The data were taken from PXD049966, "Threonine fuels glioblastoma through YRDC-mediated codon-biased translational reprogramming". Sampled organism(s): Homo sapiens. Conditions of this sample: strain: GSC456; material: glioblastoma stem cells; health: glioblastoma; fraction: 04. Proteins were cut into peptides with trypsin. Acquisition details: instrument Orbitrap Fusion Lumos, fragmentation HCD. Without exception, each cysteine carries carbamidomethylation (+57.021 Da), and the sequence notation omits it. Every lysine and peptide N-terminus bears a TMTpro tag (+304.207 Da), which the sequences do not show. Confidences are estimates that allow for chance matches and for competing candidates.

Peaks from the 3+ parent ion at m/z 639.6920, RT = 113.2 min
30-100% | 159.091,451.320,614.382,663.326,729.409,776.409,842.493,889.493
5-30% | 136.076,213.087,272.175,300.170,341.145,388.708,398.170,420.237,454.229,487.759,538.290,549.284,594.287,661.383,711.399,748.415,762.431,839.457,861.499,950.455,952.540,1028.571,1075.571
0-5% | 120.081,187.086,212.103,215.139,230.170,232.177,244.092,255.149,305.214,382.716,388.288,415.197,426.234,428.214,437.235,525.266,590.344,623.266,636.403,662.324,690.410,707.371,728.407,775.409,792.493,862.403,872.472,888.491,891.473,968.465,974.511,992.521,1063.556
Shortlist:
1. DENILWLDYK (confidence 99%)
Molecular formula: C77[13C]14H139N15[15N]4O25
Theoretical neutral mass: 1916.0541 Da
Intensity explained: 72%
Backbone bonds with an ion: 9 of 9
Source protein: Pyruvate kinase PKM (PKM, P14618)
Termini: one end was not made by the enzyme
Interpreted peaks:
* 136.076 = Y immonium
* 159.091 = W immonium
* 244.092 = int(EN)
* 272.175 = int(LW-28)
* 300.170 = int(LW)
* 305.214 = tag ion
* 415.197 = int(WLD)
* 420.237 = b1
* 451.320 = y1
* 549.284 = b2
* 614.382 = y2
* 663.326 = b3
* 711.399 = y3-18
* 729.409 = y3
* 748.415 = a4
* 776.409 = b4
* 842.493 = y4
* 861.499 = a5
* 872.472 = b5-17
* 889.493 = b5
* 1028.571 = y5
* 1075.571 = b6